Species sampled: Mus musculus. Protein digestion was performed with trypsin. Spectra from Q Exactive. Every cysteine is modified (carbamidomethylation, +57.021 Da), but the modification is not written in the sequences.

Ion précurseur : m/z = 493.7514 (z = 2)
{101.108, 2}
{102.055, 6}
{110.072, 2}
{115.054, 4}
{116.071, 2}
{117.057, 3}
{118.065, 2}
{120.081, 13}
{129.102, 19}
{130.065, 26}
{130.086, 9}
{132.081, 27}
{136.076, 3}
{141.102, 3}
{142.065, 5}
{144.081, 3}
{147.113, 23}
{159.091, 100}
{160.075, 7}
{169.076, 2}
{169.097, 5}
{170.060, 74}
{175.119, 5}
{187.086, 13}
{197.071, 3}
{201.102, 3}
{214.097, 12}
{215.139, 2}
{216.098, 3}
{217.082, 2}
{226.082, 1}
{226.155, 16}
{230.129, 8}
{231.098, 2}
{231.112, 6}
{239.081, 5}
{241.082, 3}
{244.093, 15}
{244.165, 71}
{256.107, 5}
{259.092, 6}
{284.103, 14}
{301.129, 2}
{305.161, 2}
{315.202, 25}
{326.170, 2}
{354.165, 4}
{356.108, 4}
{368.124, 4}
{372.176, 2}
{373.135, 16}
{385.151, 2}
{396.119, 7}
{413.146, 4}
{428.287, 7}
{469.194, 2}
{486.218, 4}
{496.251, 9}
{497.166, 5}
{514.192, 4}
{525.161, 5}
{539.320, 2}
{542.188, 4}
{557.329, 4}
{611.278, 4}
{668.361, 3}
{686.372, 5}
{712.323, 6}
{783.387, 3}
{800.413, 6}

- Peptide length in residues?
  Length: 8 residues.

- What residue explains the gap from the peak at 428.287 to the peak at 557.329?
  Peak-to-peak difference 129.042; matches glutamate (E), residue mass 129.043.

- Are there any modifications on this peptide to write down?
  Negative.

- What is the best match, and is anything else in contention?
  WNEEIAPK
ID confidence: very strong, 99%
Close rivals: n/a

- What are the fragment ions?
  Imm-K at 101.108, Imm-E at 102.055, y1-H2O+ at 129.102, y1-NH3+ at 130.086, internal AP-CO at 141.102, y1+ at 147.113, Imm-W at 159.091, internal AP at 169.097, internal NE-CO at 216.098, internal NE-H2O at 226.082, y2-H2O+ at 226.155, internal EE-CO at 231.098, internal EE-H2O at 241.082, internal NE at 244.093, y2+ at 244.165, internal EE at 259.092, b2-NH3+ at 284.103, b2+ at 301.129, y3+ at 315.202, internal EEI-H2O at 354.165, internal EEI at 372.176, internal NEE at 373.135, b3-NH3+ at 413.146, y4+ at 428.287, internal NEEI at 486.218, y5-H2O+ at 539.320, b4-NH3+ at 542.188, y5+ at 557.329, y6-H2O+ at 668.361, y6+ at 686.372, y7-NH3+ at 783.387, y7+ at 800.413

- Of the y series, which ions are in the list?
  y1, y2, y3, y4, y5, y6 and y7.

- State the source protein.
  Phosphoglycerate mutase 2 (Pgam2, O70250), residues 167 to 174.

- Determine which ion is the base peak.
  The peak at m/z 159.091 belongs to Imm-W, i.e. the immonium ion of tryptophan.

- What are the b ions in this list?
  b2.